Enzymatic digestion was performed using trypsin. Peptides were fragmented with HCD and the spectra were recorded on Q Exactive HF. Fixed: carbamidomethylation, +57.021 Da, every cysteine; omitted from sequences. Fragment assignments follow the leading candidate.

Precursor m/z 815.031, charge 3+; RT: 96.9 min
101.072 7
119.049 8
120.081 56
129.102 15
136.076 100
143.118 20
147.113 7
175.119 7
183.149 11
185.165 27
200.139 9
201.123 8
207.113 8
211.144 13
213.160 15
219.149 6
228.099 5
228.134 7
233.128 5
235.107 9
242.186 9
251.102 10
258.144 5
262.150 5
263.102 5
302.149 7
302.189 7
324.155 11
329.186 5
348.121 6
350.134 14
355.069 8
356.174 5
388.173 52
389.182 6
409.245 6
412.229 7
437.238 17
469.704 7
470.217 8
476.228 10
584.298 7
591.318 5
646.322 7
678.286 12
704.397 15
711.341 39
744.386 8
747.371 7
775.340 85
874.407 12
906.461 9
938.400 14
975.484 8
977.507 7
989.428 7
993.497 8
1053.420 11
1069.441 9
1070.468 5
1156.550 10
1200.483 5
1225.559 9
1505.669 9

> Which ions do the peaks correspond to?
[(175.12, "y1 +R"), (476.23, "y4 +M[Oxidation]GP"), (678.29, "y6 +SD"), (775.34, "y7 +P"), (388.17, "y7^2+"), (938.40, "y8 +Y"), (469.70, "y8^2+"), (1053.42, "y9 +D"), (211.14, "b2 +LP"), (437.24, "b4 +PE"), (591.32, "b6 +PG"), (704.40, "b7 +L"), (906.46, "b9 +SD"), (1156.55, "b11 +SY"), (1505.67, "b14 +SFD"), (412.23, "y4-64"), (711.34, "y7-64"), (356.17, "y7-64^2+"), (874.41, "y8-64"), (989.43, "y9-64"), (975.48, "b10-18"), (183.15, "a2"), (409.25, "a4"), (201.12, "int(LS)"), (207.11, "int(SF-28)"), (235.11, "int(SF)"), (251.10, "int(SY)"), (258.14, "int(GLS)"), (263.10, "int(FD)"), (324.16, "int(PPE)"), (350.13, "int(SFD)"), (120.08, "imm F"), (136.08, "imm Y")]

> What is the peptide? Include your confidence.
LPPEPGLSDSYSFDYPSDM[Oxidation]GPR (99%)

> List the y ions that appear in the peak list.
y1, y4, y6, y7, y8 and y9.

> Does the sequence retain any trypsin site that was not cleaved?
Missed cleavages: none.

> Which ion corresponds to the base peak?
Ion: imm Y. m/z: 136.076. Corresponds to the immonium ion of tyrosine.

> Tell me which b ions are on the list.
b2, b4, b6, b7, b9, b11 and b14.